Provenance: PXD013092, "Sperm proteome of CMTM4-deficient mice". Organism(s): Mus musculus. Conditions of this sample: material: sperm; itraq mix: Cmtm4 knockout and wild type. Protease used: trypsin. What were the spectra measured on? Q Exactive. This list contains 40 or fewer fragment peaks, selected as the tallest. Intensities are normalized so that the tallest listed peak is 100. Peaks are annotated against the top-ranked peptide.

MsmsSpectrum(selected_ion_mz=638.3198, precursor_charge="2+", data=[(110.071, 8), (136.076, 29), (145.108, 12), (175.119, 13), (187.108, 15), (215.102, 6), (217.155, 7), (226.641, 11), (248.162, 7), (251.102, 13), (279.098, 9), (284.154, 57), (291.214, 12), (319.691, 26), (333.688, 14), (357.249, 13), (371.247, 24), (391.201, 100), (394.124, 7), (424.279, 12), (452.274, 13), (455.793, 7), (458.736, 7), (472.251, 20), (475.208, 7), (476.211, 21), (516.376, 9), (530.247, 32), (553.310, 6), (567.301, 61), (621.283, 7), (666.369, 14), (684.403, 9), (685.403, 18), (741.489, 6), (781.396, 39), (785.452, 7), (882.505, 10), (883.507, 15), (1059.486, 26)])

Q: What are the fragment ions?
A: immonium H (110.071) | immonium Y (136.076) | tag ion (145.108) | internal DV-CO (187.108) | internal DV (215.102) | y2 (217.155) | internal DY-CO (251.102) | internal DY (279.098) | b5 2+ (333.688) | b6 2+ (391.201) | internal DYD (394.124) | a3 (424.279) | b3 (452.274) | b8 2+ (530.247) | b4 (567.301) | b5 (666.369) | b6 (781.396) | b8 (1059.486)

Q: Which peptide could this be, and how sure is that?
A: {"(+144.10)-IGHDVDYDVV": 0.98}

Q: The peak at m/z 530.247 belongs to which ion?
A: The peak at m/z 530.247 comes from b8 2+, that is, the first 8 residues (IGHDVDYD), charge 2+.

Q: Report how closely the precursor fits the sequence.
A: Taking 638.3205 as the calculated m/z, the error equals -1.1 ppm.

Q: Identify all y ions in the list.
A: y2.

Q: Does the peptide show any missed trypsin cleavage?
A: No.